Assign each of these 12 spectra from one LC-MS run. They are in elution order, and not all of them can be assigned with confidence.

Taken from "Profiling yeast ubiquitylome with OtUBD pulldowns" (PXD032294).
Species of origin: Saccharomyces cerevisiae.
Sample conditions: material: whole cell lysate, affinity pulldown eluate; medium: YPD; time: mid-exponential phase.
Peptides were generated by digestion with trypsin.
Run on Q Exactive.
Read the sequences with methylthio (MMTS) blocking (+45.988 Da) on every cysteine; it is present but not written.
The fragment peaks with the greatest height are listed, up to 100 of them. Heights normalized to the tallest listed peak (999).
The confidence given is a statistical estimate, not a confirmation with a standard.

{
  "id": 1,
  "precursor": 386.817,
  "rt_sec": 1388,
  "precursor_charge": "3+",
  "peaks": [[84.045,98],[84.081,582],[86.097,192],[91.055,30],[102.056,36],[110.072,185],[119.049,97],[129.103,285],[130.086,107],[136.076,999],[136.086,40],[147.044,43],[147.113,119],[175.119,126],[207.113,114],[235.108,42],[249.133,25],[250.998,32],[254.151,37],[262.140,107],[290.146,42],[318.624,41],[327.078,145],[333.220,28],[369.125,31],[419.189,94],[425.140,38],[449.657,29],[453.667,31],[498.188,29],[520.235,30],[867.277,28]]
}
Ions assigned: none
Proposed peptide: none found

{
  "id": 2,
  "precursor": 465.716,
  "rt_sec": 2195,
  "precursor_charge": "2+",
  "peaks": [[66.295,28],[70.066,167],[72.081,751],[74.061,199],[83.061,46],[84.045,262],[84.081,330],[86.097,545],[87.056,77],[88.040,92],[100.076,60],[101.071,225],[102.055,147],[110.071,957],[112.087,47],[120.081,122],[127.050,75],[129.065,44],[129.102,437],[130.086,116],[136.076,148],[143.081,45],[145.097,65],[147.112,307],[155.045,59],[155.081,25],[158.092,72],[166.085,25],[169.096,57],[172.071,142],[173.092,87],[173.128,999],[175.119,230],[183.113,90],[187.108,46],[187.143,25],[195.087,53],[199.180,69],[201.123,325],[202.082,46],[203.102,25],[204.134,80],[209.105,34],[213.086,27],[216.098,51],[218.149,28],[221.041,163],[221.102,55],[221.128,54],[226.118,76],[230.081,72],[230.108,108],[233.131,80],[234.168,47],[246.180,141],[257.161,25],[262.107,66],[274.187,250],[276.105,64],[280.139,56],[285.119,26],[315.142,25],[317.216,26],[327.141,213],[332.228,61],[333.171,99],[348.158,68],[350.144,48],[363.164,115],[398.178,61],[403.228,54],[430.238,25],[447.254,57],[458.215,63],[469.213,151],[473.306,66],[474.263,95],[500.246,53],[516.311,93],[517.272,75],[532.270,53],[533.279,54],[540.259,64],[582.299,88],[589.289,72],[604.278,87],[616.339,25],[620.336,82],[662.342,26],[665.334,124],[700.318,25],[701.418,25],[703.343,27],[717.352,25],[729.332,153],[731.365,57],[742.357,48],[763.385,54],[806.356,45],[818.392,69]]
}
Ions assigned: none
Proposed peptide: unassigned

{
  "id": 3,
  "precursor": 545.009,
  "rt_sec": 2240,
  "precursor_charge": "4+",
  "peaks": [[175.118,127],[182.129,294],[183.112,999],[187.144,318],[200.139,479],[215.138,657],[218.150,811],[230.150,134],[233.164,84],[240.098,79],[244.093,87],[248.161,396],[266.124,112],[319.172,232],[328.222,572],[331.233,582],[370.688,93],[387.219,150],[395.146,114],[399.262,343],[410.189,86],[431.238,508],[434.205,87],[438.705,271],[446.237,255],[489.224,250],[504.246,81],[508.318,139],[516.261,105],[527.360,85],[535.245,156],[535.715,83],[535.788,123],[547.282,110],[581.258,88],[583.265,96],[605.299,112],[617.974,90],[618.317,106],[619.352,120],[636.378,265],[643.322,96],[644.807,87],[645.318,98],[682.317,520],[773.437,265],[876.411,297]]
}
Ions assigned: none
Proposed peptide: not identified

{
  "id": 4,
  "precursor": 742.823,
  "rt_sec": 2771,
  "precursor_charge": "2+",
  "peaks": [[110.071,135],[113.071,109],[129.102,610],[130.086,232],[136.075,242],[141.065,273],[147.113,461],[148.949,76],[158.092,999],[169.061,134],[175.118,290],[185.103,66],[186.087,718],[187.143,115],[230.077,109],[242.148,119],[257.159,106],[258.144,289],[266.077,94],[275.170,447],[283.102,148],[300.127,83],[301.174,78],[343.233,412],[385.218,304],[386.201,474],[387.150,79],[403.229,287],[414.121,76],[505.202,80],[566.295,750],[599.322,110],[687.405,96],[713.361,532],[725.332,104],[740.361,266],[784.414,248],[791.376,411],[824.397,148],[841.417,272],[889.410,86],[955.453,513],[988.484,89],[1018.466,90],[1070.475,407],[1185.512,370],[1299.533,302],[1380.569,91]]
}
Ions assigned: none
Proposed peptide: unassigned

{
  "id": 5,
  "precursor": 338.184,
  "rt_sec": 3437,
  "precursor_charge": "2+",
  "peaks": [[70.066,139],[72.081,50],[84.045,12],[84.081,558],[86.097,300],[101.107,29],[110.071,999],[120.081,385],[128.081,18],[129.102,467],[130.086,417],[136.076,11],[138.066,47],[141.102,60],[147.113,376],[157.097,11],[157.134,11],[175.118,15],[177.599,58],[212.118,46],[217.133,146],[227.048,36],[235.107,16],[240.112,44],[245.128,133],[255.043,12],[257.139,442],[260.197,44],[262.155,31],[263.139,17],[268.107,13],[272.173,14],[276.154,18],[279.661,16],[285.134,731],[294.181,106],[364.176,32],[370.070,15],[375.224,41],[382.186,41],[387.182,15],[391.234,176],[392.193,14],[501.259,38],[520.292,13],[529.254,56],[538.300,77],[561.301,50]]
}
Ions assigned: none
Proposed peptide: no confident match

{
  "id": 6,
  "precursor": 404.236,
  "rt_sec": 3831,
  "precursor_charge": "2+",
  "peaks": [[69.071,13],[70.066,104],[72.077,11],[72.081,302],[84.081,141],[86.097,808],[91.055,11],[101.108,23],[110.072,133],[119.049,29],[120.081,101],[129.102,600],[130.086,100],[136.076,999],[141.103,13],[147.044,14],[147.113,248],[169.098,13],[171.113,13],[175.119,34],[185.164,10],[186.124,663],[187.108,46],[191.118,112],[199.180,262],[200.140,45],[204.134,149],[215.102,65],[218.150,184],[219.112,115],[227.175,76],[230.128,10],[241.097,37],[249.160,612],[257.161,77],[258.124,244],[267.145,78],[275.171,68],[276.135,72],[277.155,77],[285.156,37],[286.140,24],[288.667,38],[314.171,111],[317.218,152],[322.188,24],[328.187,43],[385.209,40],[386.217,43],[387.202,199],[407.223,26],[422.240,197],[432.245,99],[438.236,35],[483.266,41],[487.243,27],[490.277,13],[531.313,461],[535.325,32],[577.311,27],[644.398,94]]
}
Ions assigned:
147.11	y1
218.15	y2
317.22	y3
432.25	y4
531.31	y5
644.40	y6
277.16	b2
129.10	y1-18
130.09	y1-17
200.14	y2-18
249.16	a2
171.11	internal-VA
187.11	internal-VD-28
215.10	internal-VD
286.14	internal-DVA
314.17	internal-VDV
328.19	internal-IVD
385.21	internal-VDVA
72.08	Imm-V
84.08	Imm-K-17
86.10	Imm-L/I
101.11	Imm-K
136.08	Imm-Y
Proposed peptide: YIVDVAK
Probability correct: 0.95

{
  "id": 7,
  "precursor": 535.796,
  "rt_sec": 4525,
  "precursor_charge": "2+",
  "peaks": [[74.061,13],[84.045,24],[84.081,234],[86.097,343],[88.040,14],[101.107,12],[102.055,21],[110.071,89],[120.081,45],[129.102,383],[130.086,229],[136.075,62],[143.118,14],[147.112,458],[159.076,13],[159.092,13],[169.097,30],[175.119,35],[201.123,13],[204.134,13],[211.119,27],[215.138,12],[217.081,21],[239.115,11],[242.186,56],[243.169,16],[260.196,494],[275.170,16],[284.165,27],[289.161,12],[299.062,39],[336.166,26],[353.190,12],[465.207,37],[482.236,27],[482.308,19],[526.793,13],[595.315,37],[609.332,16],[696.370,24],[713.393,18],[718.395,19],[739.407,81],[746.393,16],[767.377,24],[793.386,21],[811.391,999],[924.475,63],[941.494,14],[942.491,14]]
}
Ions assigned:
147.11	y1
260.20	y2
942.49	y7
242.19	b2
811.39	b6
924.48	b7
129.10	y1-18
130.09	y1-17
243.17	y2-17
793.39	b6-18
101.11	a1
526.79	precursor-18^2
84.05	Imm-E-18
84.08	Imm-K-17
86.10	Imm-L/I
102.06	Imm-E
136.08	Imm-Y
Proposed peptide: KIYYNELK
Probability correct: 0.35

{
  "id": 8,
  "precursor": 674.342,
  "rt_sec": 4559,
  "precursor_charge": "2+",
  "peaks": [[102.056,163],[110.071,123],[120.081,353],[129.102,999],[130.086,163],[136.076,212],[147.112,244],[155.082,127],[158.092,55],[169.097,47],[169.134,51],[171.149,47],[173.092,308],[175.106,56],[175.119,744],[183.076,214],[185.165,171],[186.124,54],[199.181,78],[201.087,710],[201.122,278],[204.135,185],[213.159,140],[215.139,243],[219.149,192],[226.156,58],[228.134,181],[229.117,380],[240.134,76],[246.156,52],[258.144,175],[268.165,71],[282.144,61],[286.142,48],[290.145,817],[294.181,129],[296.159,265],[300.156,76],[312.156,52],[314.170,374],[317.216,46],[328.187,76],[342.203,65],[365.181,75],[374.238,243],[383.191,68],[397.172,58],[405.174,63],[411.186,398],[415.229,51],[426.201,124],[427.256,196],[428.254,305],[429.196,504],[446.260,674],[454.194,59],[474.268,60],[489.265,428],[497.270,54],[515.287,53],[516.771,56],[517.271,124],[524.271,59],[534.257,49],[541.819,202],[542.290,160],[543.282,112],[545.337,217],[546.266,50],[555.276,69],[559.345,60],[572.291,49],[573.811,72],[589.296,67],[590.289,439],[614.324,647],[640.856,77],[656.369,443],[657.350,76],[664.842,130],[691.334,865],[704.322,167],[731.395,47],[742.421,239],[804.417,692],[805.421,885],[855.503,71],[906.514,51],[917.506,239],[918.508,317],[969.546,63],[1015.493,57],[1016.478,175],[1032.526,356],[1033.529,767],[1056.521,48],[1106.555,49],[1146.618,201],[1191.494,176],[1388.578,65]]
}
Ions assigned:
147.11	y1
204.14	y2
489.27	y5
691.33	y7
804.42	y8
917.51	y9
657.35	b6
129.10	y1-18
130.09	y1-17
186.12	y2-18
524.27	y10-17^2
120.08	Imm-F
Proposed peptide: (pyro)-QTAFLLSDLDGGK
Probability correct: 0.45

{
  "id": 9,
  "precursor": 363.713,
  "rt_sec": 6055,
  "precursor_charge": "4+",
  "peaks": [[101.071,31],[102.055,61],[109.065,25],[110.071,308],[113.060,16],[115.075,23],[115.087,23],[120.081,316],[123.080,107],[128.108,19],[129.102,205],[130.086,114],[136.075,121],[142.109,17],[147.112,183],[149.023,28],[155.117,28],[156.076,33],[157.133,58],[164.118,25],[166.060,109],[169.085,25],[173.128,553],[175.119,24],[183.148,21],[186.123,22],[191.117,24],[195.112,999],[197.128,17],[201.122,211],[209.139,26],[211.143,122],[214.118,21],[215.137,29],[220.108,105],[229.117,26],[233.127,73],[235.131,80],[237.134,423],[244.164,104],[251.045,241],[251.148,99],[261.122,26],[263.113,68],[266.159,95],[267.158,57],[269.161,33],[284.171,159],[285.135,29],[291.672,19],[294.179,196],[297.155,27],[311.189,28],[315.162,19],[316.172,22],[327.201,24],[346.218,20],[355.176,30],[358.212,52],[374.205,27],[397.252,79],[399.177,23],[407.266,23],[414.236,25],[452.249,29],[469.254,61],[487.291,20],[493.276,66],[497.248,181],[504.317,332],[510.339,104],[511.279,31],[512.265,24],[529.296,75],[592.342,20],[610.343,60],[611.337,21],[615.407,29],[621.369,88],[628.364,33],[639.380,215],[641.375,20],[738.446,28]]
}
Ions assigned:
147.11	y1
294.18	y2
407.27	y3
504.32	y4
201.12	b2
315.16	b3
129.10	y1-18
130.09	y1-17
487.29	y4-17
297.16	b3-18
173.13	a2
358.21	internal-IMI
120.08	Imm-F
136.08	Imm-Y
Proposed peptide: SINLYIMIPLFK
Probability correct: 0.75

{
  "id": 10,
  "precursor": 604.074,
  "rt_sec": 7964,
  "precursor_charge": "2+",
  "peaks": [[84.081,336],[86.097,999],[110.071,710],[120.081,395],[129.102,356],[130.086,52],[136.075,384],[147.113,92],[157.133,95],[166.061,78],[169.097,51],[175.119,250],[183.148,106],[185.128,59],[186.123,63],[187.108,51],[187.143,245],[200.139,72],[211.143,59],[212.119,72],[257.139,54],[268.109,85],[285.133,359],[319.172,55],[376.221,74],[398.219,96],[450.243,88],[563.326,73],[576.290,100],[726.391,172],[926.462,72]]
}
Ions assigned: none
Proposed peptide: no reliable match

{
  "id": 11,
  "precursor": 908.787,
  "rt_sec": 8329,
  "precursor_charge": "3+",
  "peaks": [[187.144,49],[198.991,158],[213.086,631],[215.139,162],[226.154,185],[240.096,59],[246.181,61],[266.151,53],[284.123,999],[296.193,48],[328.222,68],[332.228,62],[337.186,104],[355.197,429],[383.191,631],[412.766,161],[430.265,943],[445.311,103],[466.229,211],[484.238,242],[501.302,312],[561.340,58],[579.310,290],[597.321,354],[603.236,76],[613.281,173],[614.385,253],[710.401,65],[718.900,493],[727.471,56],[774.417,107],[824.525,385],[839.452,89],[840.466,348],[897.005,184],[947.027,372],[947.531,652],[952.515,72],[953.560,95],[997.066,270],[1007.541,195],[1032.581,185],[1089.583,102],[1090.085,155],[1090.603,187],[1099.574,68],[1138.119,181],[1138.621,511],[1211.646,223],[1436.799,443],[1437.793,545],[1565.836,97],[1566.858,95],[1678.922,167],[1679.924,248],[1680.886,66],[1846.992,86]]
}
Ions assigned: none
Proposed peptide: no confident match

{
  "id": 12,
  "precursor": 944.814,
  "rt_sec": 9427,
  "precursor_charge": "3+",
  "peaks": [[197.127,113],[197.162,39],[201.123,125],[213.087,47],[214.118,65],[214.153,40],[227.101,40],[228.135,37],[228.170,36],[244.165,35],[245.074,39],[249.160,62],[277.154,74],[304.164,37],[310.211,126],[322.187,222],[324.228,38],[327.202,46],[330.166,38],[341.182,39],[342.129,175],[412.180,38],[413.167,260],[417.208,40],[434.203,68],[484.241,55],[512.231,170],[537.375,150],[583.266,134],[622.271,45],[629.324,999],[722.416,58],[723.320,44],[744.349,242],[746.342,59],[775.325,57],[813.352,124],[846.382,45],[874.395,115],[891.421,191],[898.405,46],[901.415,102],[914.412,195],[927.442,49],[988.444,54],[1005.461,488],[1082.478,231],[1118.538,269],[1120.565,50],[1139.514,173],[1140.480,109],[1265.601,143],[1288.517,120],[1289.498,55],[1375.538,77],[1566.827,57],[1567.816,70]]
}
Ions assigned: none
Proposed peptide: not identified